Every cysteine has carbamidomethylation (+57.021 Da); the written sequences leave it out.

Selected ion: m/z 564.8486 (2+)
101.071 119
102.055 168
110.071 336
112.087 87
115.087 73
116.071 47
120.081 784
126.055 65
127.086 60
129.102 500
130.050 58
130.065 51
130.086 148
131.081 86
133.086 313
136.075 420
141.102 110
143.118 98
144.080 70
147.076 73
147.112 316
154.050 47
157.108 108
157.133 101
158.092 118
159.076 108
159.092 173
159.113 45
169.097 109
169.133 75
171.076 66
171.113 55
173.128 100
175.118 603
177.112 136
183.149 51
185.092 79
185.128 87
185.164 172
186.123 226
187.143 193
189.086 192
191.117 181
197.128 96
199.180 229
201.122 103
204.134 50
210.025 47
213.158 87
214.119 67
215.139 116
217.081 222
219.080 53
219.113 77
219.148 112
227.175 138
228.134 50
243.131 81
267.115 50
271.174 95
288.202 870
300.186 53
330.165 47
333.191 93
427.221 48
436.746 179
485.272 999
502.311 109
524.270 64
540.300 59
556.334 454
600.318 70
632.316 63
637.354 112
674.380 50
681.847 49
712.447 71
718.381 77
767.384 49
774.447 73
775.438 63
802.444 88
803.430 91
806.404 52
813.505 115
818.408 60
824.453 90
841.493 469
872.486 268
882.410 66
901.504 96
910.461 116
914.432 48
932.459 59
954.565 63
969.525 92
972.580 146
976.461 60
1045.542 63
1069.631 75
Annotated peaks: 175.118 [y1 +R] | 288.202 [y2 +L] | 774.447 [y6] | 972.580 [y8 +VV] | 502.311 [b4] | 300.186 [b5++ +P] | 712.447 [b6 +L] | 841.493 [b7 +E] | 954.565 [b8 +L] | 157.108 [y1-H2O] | 158.092 [y1-NH3] | 271.174 [y2-NH3] | 824.453 [b7-NH3] | 556.334 [prec-NH3++] | 102.055 [imm(E)] | 112.087 [imm(R-NH3)] | 120.081 [imm(F)]
Peptide call: RVVFPLELR (prob. 0.99)
Chemical formula: C53H89N15O12 | Calculated mass: 1127.6815 Da | Share of listed intensity explained: 30% | Precursor neutral mass: 1127.683 Da | Specificity: one end was not made by the enzyme | Order taken from the database: none

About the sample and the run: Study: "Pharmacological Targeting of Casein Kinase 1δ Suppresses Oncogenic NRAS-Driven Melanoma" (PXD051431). The sample under study is from Homo sapiens. The study asks how oncogenic NRAS Q61 mutants are stabilised in melanoma and identifies CK1δ and the deubiquitinase USP46 as regulators. Tandem affinity purification coupled to mass spectrometry was used to find interactors of FLAG-S-tagged NRAS Q61R and USP46, compared with an empty vector control, in melanoma cells. Experimental condition: material: cells; treatment: bait: FLAG-S-USP46; extract: tandem affinity purification (anti-FLAG then S-protein). Peptides were generated by digestion with trypsin. Recorded with HCD fragmentation (instrument: Q Exactive).